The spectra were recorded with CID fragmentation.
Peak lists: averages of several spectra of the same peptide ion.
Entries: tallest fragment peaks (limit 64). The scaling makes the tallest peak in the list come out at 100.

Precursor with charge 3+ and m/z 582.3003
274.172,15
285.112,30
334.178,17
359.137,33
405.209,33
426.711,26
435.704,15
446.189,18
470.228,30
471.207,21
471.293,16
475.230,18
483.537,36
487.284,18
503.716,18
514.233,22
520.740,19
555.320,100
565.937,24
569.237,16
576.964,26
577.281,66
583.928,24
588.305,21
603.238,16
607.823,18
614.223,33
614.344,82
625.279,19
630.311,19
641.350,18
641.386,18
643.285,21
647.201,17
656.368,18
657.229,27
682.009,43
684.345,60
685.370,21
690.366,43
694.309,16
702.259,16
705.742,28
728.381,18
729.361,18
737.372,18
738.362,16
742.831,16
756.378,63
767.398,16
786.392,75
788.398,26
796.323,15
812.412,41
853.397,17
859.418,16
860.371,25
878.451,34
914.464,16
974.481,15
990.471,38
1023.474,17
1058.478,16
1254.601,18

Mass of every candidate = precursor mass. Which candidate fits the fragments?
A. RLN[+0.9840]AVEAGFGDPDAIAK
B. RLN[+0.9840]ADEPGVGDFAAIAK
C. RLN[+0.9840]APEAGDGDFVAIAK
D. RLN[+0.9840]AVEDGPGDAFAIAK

Result: A, RLN[+0.9840]AVEAGFGDPDAIAK.

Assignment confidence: 99%
Peaks accounted for:
614.34 y(6)
729.36 y(7)
786.39 y(8)
990.47 y(10)
738.36 y(15)++
555.32 b(5)
684.35 b(6)
812.41 b(8)
334.18 b(6)-NH3++
737.37 b(7)-H2O
656.37 a(6)